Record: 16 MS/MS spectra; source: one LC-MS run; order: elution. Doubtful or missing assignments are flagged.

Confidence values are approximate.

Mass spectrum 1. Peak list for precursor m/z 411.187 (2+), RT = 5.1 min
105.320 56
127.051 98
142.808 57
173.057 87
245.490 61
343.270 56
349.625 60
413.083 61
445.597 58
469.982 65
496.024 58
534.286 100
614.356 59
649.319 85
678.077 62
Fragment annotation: 534.29 -> y5 | 173.06 -> b2 | 649.32 -> y6
Top candidate: GDDGTTQK
Probability correct: 0.90

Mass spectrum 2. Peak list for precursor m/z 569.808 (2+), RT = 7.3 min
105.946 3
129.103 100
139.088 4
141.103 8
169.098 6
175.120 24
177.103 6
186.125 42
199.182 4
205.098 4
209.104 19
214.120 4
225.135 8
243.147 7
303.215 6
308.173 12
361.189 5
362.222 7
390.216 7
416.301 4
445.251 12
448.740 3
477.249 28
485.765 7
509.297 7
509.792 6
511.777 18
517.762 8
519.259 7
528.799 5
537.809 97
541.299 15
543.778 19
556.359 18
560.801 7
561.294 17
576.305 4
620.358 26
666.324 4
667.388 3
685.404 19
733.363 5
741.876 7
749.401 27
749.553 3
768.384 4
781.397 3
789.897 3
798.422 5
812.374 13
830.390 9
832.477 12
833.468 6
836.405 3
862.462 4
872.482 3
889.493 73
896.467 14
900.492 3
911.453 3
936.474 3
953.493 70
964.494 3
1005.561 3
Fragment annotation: 537.81 -> prec-CH4SO 2+ | 889.49 -> y8-CH4SO | 953.49 -> y8 | 186.13 -> b2 | 477.25 -> y8 2+ | 749.40 -> y6 | 620.36 -> y5 | 175.12 -> y1 | 685.40 -> y6-CH4SO | 556.36 -> y5-CH4SO | 561.29 -> prec-NH3 2+ | 541.30 -> y9 2+ | 896.47 -> y7 | 832.48 -> y7-CH4SO | 445.25 -> y8-CH4SO 2+ | 225.14 -> b3-H2O | 243.15 -> b3 | 560.80 -> prec-H2O 2+ | 390.22 -> b4 | 362.22 -> a4 | 519.26 -> b5 | 509.30 -> y9-CH4SO 2+ | 169.10 -> b2-NH3 | 303.22 -> y2 | 416.30 -> y3 | 964.49 -> b9 | 448.74 -> y7 2+ | 936.47 -> y8-NH3 | 836.41 -> b8
Top candidate: GKGFEGM(ox)IKR
Probability correct: 0.99

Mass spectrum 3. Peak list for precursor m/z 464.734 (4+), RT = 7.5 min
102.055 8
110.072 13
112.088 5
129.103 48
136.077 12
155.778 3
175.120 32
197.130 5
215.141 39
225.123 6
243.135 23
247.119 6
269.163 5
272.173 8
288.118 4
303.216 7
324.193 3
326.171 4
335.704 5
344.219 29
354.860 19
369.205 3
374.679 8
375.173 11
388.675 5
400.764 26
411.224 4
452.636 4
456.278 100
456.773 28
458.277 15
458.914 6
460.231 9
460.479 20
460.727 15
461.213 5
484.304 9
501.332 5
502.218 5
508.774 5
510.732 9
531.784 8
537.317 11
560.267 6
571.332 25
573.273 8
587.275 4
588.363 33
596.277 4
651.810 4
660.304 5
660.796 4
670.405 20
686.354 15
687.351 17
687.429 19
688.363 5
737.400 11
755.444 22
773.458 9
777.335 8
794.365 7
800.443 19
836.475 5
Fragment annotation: 175.12 -> y1 | 460.48 -> prec-NH3 4+ | 354.86 -> y9 3+ | 460.73 -> prec-NH3 4+ M+1 | 110.07 -> H immonium | 136.08 -> Y immonium | 737.40 -> y6 | 537.32 -> y4 | 460.23 -> prec-H2O 4+ | 510.73 -> b9 2+ | 777.34 -> b7-NH3 | 531.78 -> y9 2+ | 102.06 -> E immonium | 303.22 -> y2 | 794.37 -> b7 | 560.27 -> b10 2+ | 660.30 -> b12 2+ | 502.22 -> b9-NH3 2+ | 388.68 -> b7-H2O 2+ | 112.09 -> R-NH3 immonium | 836.48 -> y7 | 269.16 -> y4 2+ | 587.28 -> b11-NH3 2+ | 326.17 -> internal-PEV | 369.21 -> y6 2+
Top candidate: QADREGHPEVAEAYKR
Probability correct: 0.90

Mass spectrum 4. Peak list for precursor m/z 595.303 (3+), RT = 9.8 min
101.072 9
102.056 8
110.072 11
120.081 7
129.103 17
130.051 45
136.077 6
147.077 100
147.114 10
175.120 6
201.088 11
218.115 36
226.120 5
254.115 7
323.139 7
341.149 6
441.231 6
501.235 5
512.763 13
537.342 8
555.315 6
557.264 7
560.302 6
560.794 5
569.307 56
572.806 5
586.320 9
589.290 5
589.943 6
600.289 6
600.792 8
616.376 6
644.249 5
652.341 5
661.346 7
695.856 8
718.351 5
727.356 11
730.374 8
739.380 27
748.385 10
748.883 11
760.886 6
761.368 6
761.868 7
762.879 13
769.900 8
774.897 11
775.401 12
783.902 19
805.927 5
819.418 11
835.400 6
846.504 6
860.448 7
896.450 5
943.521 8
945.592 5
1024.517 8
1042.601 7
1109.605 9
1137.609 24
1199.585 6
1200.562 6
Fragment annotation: 147.08 -> y1 | 569.31 -> b10 2+ | 130.05 -> y1-NH3 | 218.12 -> y2 | 739.38 -> b14-H2O 2+ | 1137.61 -> b10 | 783.90 -> b15 2+ | 512.76 -> b9 2+ | 762.88 -> y15-NH3 2+ | 775.40 -> b15-NH3 2+ | 748.88 -> b14 2+ M+1 | 201.09 -> y2-NH3 | 819.42 -> b16 2+ | 774.90 -> b15-H2O 2+ | 748.39 -> b14 2+ | 101.07 -> Q immonium | 1109.61 -> a10 | 695.86 -> b13-H2O 2+ | 1024.52 -> b9 | 102.06 -> E immonium | 661.35 -> b12 2+ | 560.30 -> b10-H2O 2+ | 1200.56 -> y12-NH3 | 226.12 -> b2-NH3 | 501.24 -> internal-PSSSAA | 652.34 -> b12-H2O 2+ | 560.79 -> b10-NH3 2+ | 896.45 -> b8
Top candidate: KNRAPAEEQLPSSSAAQ
Probability correct: 0.90

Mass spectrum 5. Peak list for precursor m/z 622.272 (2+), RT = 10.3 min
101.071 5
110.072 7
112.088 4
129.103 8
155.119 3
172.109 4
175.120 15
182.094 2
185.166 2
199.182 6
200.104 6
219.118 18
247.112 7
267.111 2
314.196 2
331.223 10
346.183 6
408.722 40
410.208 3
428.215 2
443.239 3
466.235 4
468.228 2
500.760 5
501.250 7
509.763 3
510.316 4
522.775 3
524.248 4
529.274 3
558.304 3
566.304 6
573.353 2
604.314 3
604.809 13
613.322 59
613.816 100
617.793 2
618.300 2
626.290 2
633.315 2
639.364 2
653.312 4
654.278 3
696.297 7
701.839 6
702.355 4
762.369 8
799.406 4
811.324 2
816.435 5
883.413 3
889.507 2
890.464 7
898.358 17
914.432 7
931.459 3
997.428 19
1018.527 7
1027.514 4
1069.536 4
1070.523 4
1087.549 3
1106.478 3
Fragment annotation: 997.43 -> y9 | 219.12 -> a2 | 898.36 -> y8 | 175.12 -> y1 | 696.30 -> y6 | 247.11 -> b2 | 346.18 -> b3 | 524.25 -> y4 | 112.09 -> R-NH3 immonium | 811.32 -> y7
Top candidate: M(ox)VVSDGDYEGR
Probability correct: 0.99

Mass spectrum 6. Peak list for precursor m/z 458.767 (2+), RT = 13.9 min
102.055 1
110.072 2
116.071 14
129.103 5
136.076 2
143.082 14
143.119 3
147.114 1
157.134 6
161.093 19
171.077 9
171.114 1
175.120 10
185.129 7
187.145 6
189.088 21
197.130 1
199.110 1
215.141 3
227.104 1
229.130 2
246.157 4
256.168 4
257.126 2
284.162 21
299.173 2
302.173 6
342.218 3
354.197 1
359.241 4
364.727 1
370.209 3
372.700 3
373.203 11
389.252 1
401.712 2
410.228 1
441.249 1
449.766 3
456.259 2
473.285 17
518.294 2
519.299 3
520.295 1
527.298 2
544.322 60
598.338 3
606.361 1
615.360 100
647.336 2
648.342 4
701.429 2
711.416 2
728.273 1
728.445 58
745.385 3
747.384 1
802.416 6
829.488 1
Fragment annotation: 615.36 -> y6 | 544.32 -> y5 | 728.45 -> y7 | 284.16 -> b3-H2O | 189.09 -> b2 | 161.09 -> a2 | 473.29 -> y4 | 143.08 -> internal-AA | 175.12 -> y1 | 171.08 -> b2-H2O | 185.13 -> internal-LA | 157.13 -> internal-LA-CO | 187.15 -> internal-TL-CO | 302.17 -> b3 | 359.24 -> y3 | 256.17 -> internal-LAA | 246.16 -> y2 | 215.14 -> internal-TL | 370.21 -> internal-LAAN | 598.34 -> y6-NH3 | 342.22 -> y3-NH3 | 257.13 -> internal-AAN | 299.17 -> internal-ANL | 456.26 -> y4-NH3 | 229.13 -> y2-NH3 | 527.30 -> y5-NH3 | 711.42 -> y7-NH3 | 197.13 -> internal-TL-H2O | 364.73 -> y7 2+ | 829.49 -> y8
Top candidate: STLAANLAR
Probability correct: 0.99

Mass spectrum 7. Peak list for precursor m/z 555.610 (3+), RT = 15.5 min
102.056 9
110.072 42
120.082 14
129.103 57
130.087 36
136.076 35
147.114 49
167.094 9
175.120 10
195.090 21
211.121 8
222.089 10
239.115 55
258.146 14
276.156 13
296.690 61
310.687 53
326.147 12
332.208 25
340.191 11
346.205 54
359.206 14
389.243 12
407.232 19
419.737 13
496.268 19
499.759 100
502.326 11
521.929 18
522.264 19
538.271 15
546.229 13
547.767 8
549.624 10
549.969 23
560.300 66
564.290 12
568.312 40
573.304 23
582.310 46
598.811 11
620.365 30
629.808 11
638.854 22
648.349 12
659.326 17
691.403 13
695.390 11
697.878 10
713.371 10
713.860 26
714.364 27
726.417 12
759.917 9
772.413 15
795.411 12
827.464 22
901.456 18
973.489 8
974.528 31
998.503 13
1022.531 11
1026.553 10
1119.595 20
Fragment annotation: 499.76 -> b10 2+ | 560.30 -> y10 2+ | 129.10 -> y1-H2O | 239.12 -> b2 | 147.11 -> y1 | 110.07 -> H immonium | 130.09 -> y1-NH3 | 136.08 -> Y immonium | 714.36 -> y13 2+ M+1 | 713.86 -> y13 2+ | 1119.60 -> y10 | 407.23 -> y3 | 522.26 -> y14 3+ M+1 | 521.93 -> y14 3+ | 538.27 -> y4 | 998.50 -> b10 | 546.23 -> b5 | 326.15 -> b3 | 795.41 -> y6 | 629.81 -> b12 2+ | 1022.53 -> y9 | 102.06 -> E immonium | 211.12 -> a2
Top candidate: THSGYPGGLKEMPYK
Probability correct: 0.99
Likely interfering peptide: IVRNHAFTSHILEK [z=3] - 276.16 -> y2 | 389.24 -> y3 | 502.33 -> y4 | 620.37 -> b5 | 691.40 -> b6 | 726.42 -> y6 | 827.46 -> y7 | 1026.55 -> b9

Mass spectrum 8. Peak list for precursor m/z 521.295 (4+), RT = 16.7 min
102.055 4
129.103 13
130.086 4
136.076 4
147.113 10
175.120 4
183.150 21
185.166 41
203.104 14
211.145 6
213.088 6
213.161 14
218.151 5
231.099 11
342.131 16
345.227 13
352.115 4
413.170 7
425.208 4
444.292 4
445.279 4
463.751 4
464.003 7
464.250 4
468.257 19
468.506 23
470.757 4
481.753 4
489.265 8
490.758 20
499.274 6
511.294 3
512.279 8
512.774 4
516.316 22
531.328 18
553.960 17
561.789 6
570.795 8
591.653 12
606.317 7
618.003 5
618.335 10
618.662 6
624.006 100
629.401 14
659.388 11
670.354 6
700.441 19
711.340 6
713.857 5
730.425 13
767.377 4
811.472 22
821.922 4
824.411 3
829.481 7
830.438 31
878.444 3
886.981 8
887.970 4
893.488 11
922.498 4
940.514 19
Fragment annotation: 624.01 -> y16 3+ | 185.17 -> a2 | 830.44 -> y14 2+ | 468.51 -> y16 4+ M+1 | 183.15 -> internal-LP-CO | 468.26 -> y16 4+ | 531.33 -> y5 | 553.96 -> y14 3+ | 213.16 -> b2 | 730.43 -> y7 | 345.23 -> y3 | 591.65 -> y15 3+ | 893.49 -> y8 | 659.39 -> y6 | 886.98 -> y15 2+ | 211.15 -> internal-LP | 444.29 -> y4 | 102.06 -> E immonium | 175.12 -> y1 | 136.08 -> Y immonium | 821.92 -> y14-NH3 2+ | 511.29 -> y9 2+
Top candidate: VLPISERHEKYAQSVVAR
Probability correct: 0.99

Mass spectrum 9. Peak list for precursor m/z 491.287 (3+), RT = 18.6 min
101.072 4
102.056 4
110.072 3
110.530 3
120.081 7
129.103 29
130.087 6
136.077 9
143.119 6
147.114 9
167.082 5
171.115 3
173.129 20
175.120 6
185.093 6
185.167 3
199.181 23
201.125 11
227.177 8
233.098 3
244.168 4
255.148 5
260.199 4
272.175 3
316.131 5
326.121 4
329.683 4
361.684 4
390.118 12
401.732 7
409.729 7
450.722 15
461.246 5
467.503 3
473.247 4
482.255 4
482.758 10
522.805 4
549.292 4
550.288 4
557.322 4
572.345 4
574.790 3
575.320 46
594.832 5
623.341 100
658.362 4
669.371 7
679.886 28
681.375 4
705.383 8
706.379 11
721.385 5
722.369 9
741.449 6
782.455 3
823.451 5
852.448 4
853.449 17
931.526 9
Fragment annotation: 623.34 -> y11 2+ | 679.89 -> y12 2+ | 199.18 -> a2 | 136.08 -> Y immonium | 227.18 -> b2 | 669.37 -> y6 | 175.12 -> y1 | 594.83 -> y10 2+ | 255.15 -> y2-NH3 | 101.07 -> Q immonium | 272.18 -> y2 | 782.46 -> y7
Top candidate: LLGYSRIPATQPR
Probability correct: 0.99

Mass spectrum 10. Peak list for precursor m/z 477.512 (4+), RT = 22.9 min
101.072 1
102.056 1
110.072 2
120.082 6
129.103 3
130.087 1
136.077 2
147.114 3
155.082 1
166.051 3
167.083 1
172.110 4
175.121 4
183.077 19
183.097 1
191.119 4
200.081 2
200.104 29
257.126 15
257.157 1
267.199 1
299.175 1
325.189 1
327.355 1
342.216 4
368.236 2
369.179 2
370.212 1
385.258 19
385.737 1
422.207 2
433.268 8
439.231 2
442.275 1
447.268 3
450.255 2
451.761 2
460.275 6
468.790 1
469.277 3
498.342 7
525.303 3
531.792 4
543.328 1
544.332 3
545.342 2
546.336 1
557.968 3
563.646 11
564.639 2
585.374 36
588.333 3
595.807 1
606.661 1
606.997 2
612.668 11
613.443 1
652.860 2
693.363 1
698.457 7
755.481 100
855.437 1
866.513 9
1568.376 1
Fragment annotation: 612.67 -> y14 3+ | 563.65 -> y13 3+ | 120.08 -> F immonium | 175.12 -> y1 | 191.12 -> a2 | 531.79 -> y8 2+ | 525.30 -> y12 3+ | 588.33 -> y9 2+ | 136.08 -> Y immonium | 450.26 -> y7 2+ | 652.86 -> y10 2+ | 102.06 -> E immonium | 385.74 -> y6 2+
Top candidate: AFDRLEIYEDRVKPR
Probability correct: 0.90
Likely interfering peptide: AQGLSIPLR [z=2] - 200.10 -> b2 | 257.13 -> b3 | 370.21 -> b4 | 385.26 -> y3 | 498.34 -> y4 | 585.37 -> y5 | 698.46 -> y6 | 755.48 -> y7

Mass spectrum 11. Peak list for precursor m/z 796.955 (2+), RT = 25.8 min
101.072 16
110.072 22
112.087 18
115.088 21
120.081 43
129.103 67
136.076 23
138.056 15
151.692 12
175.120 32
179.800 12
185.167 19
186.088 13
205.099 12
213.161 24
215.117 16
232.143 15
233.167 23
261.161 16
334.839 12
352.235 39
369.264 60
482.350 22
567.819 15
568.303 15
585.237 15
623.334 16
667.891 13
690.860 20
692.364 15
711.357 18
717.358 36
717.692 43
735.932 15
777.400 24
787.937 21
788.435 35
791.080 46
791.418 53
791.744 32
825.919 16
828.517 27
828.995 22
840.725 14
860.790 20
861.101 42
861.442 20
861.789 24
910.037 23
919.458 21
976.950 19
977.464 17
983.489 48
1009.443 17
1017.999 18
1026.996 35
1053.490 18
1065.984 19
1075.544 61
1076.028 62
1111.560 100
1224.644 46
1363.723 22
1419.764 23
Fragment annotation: 1111.56 -> y9 | 369.26 -> b3 | 1224.64 -> y10 | 352.24 -> b3-NH3 | 788.44 -> prec-NH3 2+ | 175.12 -> y1 | 213.16 -> b2 | 136.08 -> Y immonium | 482.35 -> b4 | 1363.72 -> y11-NH3 | 185.17 -> a2 | 112.09 -> R-NH3 immonium | 215.12 -> y2-NH3 | 101.07 -> Q immonium | 232.14 -> y2
Top candidate: VLRLPYYQQSLGR
Probability correct: 0.90

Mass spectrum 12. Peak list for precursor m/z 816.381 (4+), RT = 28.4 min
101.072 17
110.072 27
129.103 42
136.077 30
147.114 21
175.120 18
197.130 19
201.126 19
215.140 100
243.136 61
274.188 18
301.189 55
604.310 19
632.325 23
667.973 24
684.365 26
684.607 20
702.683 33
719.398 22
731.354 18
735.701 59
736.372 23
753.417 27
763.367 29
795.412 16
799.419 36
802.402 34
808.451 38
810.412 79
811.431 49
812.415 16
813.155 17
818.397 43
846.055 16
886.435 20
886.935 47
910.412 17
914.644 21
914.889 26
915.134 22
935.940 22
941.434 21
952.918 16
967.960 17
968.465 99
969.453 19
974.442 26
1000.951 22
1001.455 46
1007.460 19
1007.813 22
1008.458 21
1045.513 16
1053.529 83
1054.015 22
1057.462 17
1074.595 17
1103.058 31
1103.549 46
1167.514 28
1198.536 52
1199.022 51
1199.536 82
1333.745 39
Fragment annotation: 215.14 -> a2 | 243.14 -> b2 | 1198.54 -> y21 2+ | 818.40 -> y14-H2O 2+ | 129.10 -> y1-H2O | 763.37 -> y13 2+ | 110.07 -> H immonium | 974.44 -> y25 3+ | 632.33 -> y11 2+ | 147.11 -> y1 | 201.13 -> y2-NH3 | 1007.46 -> y26 3+ | 1057.46 -> y18 2+ | 101.07 -> Q immonium
Top candidate: ELVTWTHPANDEDTQMMAEDNLRM(ox)SLAK
Probability correct: 0.70
Not ruled out: ELVTWTHPANDEDTQMM(ox)AEDNLRMSLAK (0.10); ELVTWTHPANDEDTQM(ox)MAEDNLRMSLAK (0.05)
The doubt is over which residue is modified.

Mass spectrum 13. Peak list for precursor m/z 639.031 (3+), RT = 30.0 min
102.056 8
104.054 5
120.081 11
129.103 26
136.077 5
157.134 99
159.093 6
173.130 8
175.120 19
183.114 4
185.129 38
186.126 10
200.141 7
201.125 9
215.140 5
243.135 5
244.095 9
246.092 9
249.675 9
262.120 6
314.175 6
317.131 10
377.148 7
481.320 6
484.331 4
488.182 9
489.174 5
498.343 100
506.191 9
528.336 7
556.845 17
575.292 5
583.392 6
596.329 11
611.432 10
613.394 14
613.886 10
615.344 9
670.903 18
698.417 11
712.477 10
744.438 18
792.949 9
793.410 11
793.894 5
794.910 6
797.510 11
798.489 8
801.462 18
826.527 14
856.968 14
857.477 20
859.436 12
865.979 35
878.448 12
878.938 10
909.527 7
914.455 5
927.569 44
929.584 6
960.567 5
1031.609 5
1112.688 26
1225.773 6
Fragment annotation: 498.34 -> y4 | 157.13 -> a2 | 927.57 -> y8 | 185.13 -> b2 | 865.98 -> y15 2+ | 1112.69 -> y10 | 857.48 -> y15-NH3 2+ | 175.12 -> y1 | 670.90 -> y12 2+ | 801.46 -> y14 2+ | 744.44 -> y13 2+ | 556.85 -> y10 2+ | 613.39 -> y11 2+ | 826.53 -> y7 | 856.97 -> y15-H2O 2+ | 120.08 -> F immonium | 186.13 -> internal-GK | 611.43 -> y5 | 712.48 -> y6 | 244.10 -> internal-EN | 249.68 -> y4 2+ | 506.19 -> internal-ENFD | 792.95 -> y14-NH3 2+ | 102.06 -> E immonium | 528.34 -> y9 2+ | 377.15 -> internal-NFD | 314.18 -> b3 | 1225.77 -> y11 | 481.32 -> y4-NH3 | 262.12 -> internal-NF | 215.14 -> internal-TI | 243.14 -> internal-IE | 575.29 -> b5
Top candidate: AIENFDIGKTNTIPLIR
Probability correct: 0.99

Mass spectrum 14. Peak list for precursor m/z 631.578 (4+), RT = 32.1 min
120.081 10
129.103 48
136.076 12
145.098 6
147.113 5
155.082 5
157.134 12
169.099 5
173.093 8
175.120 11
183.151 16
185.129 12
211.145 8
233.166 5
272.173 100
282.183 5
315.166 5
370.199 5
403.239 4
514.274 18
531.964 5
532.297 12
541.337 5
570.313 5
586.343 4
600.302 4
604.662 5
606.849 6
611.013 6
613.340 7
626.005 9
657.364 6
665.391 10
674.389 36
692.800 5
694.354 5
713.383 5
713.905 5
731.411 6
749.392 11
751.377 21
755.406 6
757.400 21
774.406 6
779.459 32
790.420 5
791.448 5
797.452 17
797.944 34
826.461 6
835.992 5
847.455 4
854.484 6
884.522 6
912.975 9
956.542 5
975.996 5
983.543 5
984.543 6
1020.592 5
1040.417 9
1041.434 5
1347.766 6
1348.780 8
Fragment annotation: 272.17 -> y2 | 751.38 -> b20 3+ | 175.12 -> y1 | 1040.42 -> b9 | 173.09 -> b2 | 145.10 -> a2 | 155.08 -> b2-H2O | 692.80 -> b12 2+ | 315.17 -> internal-KAD
Top candidate: TAEHEDELDTKDLVDLLKADPR
Probability correct: 0.60

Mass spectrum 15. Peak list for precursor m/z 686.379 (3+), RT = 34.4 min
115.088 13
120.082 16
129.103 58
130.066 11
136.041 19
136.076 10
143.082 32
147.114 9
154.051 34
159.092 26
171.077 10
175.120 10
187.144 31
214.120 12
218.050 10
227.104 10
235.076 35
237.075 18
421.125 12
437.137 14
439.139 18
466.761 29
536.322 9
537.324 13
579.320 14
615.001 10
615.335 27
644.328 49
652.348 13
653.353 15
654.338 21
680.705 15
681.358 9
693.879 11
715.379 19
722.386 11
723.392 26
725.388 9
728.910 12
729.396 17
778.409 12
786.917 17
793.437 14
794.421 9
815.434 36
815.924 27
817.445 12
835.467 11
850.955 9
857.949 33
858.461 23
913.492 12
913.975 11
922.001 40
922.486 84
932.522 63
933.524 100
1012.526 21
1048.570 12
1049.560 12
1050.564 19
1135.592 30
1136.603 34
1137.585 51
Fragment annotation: 922.49 -> y17 2+ | 932.52 -> y8 | 129.10 -> y1-H2O | 143.08 -> b2 | 187.14 -> y3 2+ | 466.76 -> y8 2+ | 1012.53 -> b11 | 120.08 -> F immonium | 680.71 -> prec-NH3 3+ | 115.09 -> a2 | 214.12 -> b3 | 817.45 -> y7-H2O | 913.49 -> y17-H2O 2+ | 913.98 -> y17-NH3 2+ | 835.47 -> y7 | 136.08 -> Y immonium | 147.11 -> y1
Top candidate: AAALGYSHALGIPFEEGLIK
Probability correct: 0.90

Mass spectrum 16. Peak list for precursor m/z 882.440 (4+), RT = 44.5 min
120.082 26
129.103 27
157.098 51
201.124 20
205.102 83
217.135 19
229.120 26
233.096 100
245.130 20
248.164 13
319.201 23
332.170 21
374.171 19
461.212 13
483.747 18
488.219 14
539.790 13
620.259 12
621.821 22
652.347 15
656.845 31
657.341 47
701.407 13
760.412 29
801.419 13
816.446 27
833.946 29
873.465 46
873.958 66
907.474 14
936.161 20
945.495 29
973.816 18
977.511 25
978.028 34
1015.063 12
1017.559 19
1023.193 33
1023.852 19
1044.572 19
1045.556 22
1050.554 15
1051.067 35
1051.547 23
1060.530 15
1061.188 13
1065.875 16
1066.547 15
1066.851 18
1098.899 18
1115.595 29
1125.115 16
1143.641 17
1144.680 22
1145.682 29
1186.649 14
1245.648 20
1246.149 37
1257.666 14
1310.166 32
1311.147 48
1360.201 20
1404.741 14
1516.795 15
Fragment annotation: 233.10 -> b2 | 205.10 -> a2 | 1246.15 -> y23 2+ M+1 | 1310.17 -> y24 2+ | 945.50 -> y8 | 1115.60 -> y10 | 816.45 -> y7 | 129.10 -> y1-H2O | 120.08 -> F immonium | 332.17 -> b3 | 1245.65 -> y23 2+ | 1044.57 -> y9 | 973.82 -> y27 3+ | 1098.90 -> y30 3+ | 1065.88 -> y29 3+ | 1050.55 -> y20 2+ | 1257.67 -> y12 | 1186.65 -> y11 | 461.21 -> b4 | 701.41 -> y6 | 1015.06 -> y19 2+
Top candidate: TMVEFNSVEDQFADLEKGKTAAAVEDELAQLK
Probability correct: 0.90

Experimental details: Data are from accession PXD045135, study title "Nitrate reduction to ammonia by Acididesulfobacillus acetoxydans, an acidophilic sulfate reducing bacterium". The sample comes from Acididesulfobacillus acetoxydans. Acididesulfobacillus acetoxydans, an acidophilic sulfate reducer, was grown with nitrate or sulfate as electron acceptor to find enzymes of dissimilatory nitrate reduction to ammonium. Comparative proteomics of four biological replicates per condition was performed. Sample details: strain: DSM 29876; material: cells; medium: anoxic basal medium with glycerol and yeast extract; time: mid-exponential phase; treatment: sulfate as electron acceptor (20 mM sulfate). Protease used: trypsin. Acquisition details: instrument Orbitrap Exploris 480, fragmentation HCD.